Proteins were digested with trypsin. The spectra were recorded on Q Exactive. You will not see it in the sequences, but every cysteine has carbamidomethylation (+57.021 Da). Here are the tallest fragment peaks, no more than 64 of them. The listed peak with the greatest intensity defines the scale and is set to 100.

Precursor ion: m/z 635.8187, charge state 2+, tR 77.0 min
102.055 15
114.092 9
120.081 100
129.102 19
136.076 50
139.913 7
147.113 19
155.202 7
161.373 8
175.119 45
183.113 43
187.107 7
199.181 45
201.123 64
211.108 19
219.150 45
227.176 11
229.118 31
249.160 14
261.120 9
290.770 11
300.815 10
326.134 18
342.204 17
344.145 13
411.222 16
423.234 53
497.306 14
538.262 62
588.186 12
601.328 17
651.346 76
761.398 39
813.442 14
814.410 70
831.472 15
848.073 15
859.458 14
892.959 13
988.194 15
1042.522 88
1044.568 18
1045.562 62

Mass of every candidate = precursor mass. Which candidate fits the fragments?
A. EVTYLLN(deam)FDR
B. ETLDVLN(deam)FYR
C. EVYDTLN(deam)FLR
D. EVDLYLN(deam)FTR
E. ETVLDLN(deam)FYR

Final answer: D, EVDLYLN(deam)FTR.

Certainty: very high
Fragment matches: 102.055 -> a1+, 120.081 -> imm F, 136.076 -> imm Y, 175.119 -> y1+, 201.123 -> a2+, 211.108 -> b2-H2O+, 229.118 -> b2+, 326.134 -> b3-H2O+, 344.145 -> b3+, 423.234 -> y3+, 538.262 -> y4+, 651.346 -> y5+, 814.410 -> y6+, 1042.522 -> y8+